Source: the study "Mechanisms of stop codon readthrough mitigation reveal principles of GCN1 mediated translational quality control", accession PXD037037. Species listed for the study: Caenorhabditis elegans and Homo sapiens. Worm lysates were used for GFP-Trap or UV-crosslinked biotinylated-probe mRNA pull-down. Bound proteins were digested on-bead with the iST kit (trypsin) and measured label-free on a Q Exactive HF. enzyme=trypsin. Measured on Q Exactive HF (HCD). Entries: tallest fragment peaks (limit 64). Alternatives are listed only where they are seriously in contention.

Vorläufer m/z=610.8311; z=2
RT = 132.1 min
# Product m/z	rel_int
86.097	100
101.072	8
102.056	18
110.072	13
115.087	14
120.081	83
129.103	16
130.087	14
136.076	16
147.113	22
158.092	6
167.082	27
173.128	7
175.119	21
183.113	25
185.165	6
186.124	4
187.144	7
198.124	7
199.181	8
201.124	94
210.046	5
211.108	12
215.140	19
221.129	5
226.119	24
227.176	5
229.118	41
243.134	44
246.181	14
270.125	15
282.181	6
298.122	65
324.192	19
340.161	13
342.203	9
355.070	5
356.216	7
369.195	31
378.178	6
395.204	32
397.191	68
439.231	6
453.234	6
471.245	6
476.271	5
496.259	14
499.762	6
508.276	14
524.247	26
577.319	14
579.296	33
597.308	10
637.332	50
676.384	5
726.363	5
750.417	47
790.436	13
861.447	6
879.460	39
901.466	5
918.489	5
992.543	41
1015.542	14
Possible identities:
#1 EVLEILEGYR, very strong
Mods: none; Chemical formula: C55H89N13O18; Theoretical neutral mass: 1219.6449 Da; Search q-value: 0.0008; Protein match: sulfite oxidase (suox-1, Q9XTQ8); Organism: Caenorhabditis elegans; Precursor neutral mass: 1219.648 Da; Order not shown by the fragments: E1-V2, G8-Y9
Explained peaks: 175.12 -> y1, 395.20 -> y3, 524.25 -> y4, 637.33 -> y5, 750.42 -> y6, 879.46 -> y7, 992.54 -> y8, 229.12 -> b2, 342.20 -> b3, 471.25 -> b4, 158.09 -> y1-NH3, 378.18 -> y3-NH3, 861.45 -> y7-H2O, 211.11 -> b2-H2O, 324.19 -> b3-H2O, 453.23 -> b4-H2O, 102.06 -> a1, 201.12 -> a2, 199.18 -> int(IL-CO), 215.14 -> int(LE-CO), 227.18 -> int(IL), 243.13 -> int(LE), 356.22 -> int(LEI), 86.10 -> imm. L/I, 136.08 -> imm. Y